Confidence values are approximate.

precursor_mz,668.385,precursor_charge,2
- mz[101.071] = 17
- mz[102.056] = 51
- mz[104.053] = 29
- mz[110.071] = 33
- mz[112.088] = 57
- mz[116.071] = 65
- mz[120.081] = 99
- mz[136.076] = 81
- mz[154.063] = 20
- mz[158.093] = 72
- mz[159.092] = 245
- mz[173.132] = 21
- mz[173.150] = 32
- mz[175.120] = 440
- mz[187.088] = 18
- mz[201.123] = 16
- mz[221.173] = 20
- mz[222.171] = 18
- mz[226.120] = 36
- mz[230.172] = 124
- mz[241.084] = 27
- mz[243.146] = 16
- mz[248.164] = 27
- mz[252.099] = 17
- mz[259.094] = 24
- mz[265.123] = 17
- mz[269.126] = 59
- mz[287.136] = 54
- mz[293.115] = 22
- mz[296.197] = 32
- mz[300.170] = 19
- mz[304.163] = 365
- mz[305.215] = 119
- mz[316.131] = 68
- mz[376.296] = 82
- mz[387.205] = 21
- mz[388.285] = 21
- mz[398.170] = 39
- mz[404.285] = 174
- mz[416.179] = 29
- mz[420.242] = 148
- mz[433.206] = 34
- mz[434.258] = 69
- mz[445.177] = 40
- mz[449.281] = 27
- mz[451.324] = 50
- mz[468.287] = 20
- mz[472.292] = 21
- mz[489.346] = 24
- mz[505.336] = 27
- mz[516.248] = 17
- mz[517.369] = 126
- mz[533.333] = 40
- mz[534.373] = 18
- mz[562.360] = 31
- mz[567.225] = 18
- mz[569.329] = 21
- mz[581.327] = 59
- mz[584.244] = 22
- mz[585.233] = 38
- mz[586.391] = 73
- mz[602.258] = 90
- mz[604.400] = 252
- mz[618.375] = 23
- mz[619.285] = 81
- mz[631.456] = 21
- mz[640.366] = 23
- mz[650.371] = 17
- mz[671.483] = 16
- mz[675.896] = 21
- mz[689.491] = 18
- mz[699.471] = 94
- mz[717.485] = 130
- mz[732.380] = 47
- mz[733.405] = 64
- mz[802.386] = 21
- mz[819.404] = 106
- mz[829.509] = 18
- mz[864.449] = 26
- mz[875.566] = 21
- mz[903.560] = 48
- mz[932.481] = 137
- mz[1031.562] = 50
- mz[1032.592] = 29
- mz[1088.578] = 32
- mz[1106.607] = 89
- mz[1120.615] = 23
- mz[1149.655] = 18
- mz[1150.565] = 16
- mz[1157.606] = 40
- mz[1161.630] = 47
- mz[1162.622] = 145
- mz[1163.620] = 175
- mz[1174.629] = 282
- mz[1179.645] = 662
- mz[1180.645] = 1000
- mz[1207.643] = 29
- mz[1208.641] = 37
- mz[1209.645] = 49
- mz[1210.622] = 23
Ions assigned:
* 175.12 = y1 +R
* 304.16 = y2 +E
* 433.21 = y3 +E
* 619.29 = y4 +W
* 732.38 = y5 +I
* 819.40 = y6 +S
* 932.48 = y7 +L
* 404.29 = b1 +[TMTpro]-V
* 517.37 = b2 +L
* 604.40 = b3 +S
* 717.49 = b4 +I
* 903.56 = b5 +W
* 1032.59 = b6 +E
* 158.09 = y1-NH3
* 287.14 = y2-NH3
* 416.18 = y3-NH3
* 602.26 = y4-NH3
* 802.39 = y6-NH3
* 586.39 = b3-H2O
* 699.47 = b4-H2O
* 689.49 = a4
* 875.57 = a5
* 387.21 = int. SIW
* 516.25 = int. SIWE
* 102.06 = imm E
* 112.09 = imm R-NH3
* 159.09 = imm W
* 305.22 = intact tag
Possible identities: {"[TMTpro]-VLSIWEER": 0.99}
Theoretical neutral mass: 1334.7519 Da | Intensity explained: 38% | Cleavages seen: 7 of 7 | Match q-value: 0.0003 | Neutral mass: 1334.755 Da

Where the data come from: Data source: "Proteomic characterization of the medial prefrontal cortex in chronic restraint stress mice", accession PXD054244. The sample was prepared from Mus musculus. Conditions of this sample: material: medial prefrontal cortex. Digested with trypsin. MS instrument: Orbitrap Fusion Lumos.